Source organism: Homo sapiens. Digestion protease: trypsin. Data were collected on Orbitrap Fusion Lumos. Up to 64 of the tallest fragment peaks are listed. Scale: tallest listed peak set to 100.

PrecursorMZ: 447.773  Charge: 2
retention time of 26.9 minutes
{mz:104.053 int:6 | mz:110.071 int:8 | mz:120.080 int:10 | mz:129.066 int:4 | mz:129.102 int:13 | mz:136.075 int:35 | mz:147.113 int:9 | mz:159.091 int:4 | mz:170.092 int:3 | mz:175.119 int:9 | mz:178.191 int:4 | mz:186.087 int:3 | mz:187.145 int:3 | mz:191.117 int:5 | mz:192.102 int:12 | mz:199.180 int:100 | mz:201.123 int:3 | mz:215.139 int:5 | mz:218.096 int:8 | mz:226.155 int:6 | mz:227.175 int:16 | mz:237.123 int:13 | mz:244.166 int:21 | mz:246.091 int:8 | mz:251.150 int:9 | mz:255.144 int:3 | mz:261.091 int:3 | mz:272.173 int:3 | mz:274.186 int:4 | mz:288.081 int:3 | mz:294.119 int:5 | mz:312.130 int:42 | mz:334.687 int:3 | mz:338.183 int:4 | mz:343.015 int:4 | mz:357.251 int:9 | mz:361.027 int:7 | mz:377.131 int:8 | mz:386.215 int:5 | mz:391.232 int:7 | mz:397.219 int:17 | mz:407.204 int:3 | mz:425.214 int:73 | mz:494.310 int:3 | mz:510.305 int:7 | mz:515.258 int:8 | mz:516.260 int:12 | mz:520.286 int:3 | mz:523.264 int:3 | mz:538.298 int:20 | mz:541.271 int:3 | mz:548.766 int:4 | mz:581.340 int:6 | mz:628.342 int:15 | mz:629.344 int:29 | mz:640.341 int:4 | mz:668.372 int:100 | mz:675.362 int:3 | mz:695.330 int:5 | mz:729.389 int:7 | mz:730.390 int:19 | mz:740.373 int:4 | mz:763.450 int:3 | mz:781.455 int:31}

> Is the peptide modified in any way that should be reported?
Nope.

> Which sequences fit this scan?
{"IISSHLPK": "99%"}

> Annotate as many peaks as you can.
110.07 [immonium H], 129.10 [y1-H2O], 147.11 [y1], 199.18 [a2], 201.12 [int IS], 226.16 [y2-H2O], 227.18 [b2], 244.17 [y2], 251.15 [int HL], 294.12 [int SSH-H2O], 312.13 [int SSH], 334.69 [y6++], 338.18 [int SHL], 357.25 [y3], 391.23 [y7++], 425.21 [int ISSH], 494.31 [y4], 510.31 [a5], 520.29 [b5-H2O], 538.30 [b5], 581.34 [y5], 668.37 [y6], 763.45 [y7-H2O], 781.46 [y7]
Probably mixed in: YTIENPR (2+), giving 175.12 [y1], 272.17 [y2], 386.22 [y3], 515.26 [y4], 628.34 [y5], 729.39 [y6]